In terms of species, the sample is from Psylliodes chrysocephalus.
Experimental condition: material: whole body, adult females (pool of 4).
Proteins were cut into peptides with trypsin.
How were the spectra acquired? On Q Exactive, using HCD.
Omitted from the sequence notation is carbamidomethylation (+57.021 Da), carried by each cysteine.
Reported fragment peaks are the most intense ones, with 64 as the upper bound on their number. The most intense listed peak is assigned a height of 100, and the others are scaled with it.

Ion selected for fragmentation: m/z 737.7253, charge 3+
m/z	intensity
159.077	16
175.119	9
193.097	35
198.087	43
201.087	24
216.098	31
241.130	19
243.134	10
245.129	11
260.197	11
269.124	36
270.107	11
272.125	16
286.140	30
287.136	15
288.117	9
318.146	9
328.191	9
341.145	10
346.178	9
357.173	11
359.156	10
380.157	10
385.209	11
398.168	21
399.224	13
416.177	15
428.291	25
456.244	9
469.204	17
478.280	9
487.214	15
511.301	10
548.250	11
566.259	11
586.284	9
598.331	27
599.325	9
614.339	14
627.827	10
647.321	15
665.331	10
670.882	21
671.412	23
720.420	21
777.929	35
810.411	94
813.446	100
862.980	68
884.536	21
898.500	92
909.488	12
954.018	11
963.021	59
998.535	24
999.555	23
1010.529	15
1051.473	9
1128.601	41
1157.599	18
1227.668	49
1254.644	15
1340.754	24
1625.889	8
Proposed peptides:
1. AGSAEAVADVIVEDNVSRPAIK | very high
Molecular formula: C94H159N27O34
Calculated mass: 2210.1543 Da
Mass error: -0.1 ppm
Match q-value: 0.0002
Marked peaks: 813.446 y15^2; 898.500 y17^2; 862.980 y16^2; 963.021 y18^2; 1227.668 y11; 198.087 b3-H2O; 1128.601 y10; 269.124 b4-H2O; 777.929 y14^2; 216.098 b3; 286.140 int(VAD); 428.291 y4; 998.535 y19^2; 1340.754 y12; 201.087 int(AE); 999.555 y9; 670.882 y12^2; 398.168 b5-H2O; 720.420 y13^2; 884.536 y8; 469.204 b6-H2O; 159.077 int(SA); 272.125 int(AEA); 416.177 b5; 487.214 b6; 287.136 b4; 614.339 y11^2; 399.224 int(ADVI); 954.018 y18-H2O^2; 270.107 int(SAE-H2O); 260.197 y2; 385.209 int(VADV); 359.156 int(SAEA); 288.117 int(SAE); 586.284 b7; 1625.889 y15